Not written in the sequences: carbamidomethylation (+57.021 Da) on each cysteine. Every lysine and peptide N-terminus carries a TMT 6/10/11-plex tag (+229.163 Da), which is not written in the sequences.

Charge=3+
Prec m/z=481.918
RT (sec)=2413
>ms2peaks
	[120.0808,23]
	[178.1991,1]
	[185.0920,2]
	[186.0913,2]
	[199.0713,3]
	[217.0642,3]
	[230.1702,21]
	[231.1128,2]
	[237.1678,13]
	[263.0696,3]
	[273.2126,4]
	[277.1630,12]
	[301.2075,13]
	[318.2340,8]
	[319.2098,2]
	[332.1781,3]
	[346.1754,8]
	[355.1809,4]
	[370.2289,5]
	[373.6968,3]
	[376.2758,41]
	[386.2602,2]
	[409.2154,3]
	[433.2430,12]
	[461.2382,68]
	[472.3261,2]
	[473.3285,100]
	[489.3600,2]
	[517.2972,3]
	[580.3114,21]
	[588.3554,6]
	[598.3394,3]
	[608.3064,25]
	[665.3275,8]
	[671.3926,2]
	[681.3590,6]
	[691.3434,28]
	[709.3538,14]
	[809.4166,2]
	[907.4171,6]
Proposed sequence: ACFTM(+15.99)DPK
ID confidence: 99%
Share of listed intensity explained: 83%
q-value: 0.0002
Residues the ladder does not order: none
Explained peaks: 376.2758 y1, 473.3285 y2, 237.1678 y2++, 588.3554 y3, 301.2075 b1, 461.2382 b2, 608.3064 b3, 709.3538 b4, 671.3926 y4-CH4SO, 691.3434 b4-H2O, 907.4171 b6-CH4SO, 273.2126 a1, 433.2430 a2, 580.3114 a3, 681.3590 a4, 263.0696 internal-M(+15.99)D, 120.0808 Imm-F, 230.1702 whole tag

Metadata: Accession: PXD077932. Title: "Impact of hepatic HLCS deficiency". The origin of the sample is Mus musculus. Sample conditions: run type: fraction series; material: liver; genotype: Hlcs floxed; time: 24 h fasted; tmt mix: eGFP-injected control and iCre-injected Hlcs liver knockout; fraction: 4. The proteins were cleaved with trypsin. The mass spectrometer used was Orbitrap Fusion Lumos, with HCD as the fragmentation method.